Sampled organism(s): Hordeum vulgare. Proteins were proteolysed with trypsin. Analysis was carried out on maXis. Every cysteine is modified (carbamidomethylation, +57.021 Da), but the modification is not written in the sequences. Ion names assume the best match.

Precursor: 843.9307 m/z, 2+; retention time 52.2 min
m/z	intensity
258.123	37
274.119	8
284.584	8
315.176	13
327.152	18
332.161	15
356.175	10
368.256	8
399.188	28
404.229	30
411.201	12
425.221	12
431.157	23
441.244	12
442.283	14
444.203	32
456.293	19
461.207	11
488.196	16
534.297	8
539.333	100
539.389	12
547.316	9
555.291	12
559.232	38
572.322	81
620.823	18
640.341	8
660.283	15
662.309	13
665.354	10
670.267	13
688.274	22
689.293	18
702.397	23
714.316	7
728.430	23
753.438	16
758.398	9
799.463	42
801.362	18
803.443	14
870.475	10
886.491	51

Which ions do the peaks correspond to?
y3+ (404.229), y5+ (572.322), y6+ (728.430), y7+ (799.463), y8+ (886.491), b2+ (258.123), b3+ (444.203), b4+ (559.232), b5+ (688.274), b6+ (801.362), y5-NH3+ (555.291), b5-H2O+ (670.267), a5+ (660.283), int. SAR (315.176), int. WDE (431.157), int. WWD (488.196)

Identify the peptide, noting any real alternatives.
* AWWDEISARPAWAK (confidence 99%)

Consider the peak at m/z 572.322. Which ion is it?
m/z: 572.322 | Ion: y5+ | Description: the last 5 residues (PAWAK), charge 1+